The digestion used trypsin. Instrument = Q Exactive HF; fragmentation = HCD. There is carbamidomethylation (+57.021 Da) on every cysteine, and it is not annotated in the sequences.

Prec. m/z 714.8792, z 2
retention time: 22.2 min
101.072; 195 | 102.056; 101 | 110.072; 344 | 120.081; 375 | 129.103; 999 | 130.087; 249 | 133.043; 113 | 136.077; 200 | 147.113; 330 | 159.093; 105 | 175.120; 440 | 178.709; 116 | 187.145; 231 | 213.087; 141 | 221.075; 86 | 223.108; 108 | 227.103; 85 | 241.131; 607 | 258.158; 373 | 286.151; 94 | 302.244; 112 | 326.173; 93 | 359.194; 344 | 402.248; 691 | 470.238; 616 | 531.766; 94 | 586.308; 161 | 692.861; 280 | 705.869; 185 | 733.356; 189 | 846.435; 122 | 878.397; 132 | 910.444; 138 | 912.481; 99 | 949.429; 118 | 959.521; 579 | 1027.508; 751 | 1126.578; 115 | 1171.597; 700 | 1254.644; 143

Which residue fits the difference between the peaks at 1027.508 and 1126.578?
Between the peaks lies a gap of 99.070, matching valine (V), for which the residue mass is 99.068.

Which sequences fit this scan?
{"TRPDLLSEDVQR": "99%"}

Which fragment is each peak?
- b9, 1027.508
- y10, 1171.597
- y3, 402.248
- b4, 470.238
- b2-NH3, 241.131
- y8, 959.521
- y1, 175.120
- b2, 258.158
- imm. Q, 101.072
- y6, 733.356
- prec-H2O++, 705.869
- y10++, 586.308
- b11, 1254.644
- int. PD, 213.087
- y7, 846.435
- b10, 1126.578
- imm. E, 102.056
- b8, 912.481
- y2-NH3, 286.151
- int. PDL, 326.173

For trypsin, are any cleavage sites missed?
Zero missed sites.